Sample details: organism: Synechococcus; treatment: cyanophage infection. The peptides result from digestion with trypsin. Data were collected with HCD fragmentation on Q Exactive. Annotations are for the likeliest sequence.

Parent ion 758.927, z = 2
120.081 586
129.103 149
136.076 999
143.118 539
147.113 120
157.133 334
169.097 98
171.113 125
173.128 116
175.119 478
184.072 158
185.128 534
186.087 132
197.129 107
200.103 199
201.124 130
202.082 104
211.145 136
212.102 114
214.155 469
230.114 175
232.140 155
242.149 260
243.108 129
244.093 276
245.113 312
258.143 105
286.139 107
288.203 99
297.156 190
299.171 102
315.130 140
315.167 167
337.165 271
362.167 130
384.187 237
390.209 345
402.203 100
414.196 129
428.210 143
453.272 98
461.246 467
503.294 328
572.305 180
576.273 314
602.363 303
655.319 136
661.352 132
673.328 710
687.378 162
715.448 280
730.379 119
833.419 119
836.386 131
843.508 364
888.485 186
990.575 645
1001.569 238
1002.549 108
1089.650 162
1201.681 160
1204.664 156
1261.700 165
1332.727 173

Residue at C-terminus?
Arginine (R)

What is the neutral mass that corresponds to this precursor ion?
1515.839 Da [(m/z − 1.00728) × 2].

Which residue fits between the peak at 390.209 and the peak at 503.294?
Delta = 113.085; match: leucine or isoleucine (L/I) (residue mass 113.084).

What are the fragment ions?
y1 175.12
y3 390.21
y4 503.29
y5 602.36
y6 715.45
y7 843.51
y8 990.58
y9 1089.65
y10 1204.66
y11 1261.70
y12 1332.73
b2 185.13
b5 428.21
a2 157.13
int. AAG 200.10
int. AGD 244.09
int. AAGD 315.13
imm(F) 120.08

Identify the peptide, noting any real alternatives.
IAAGDVFQLVISQR (99%)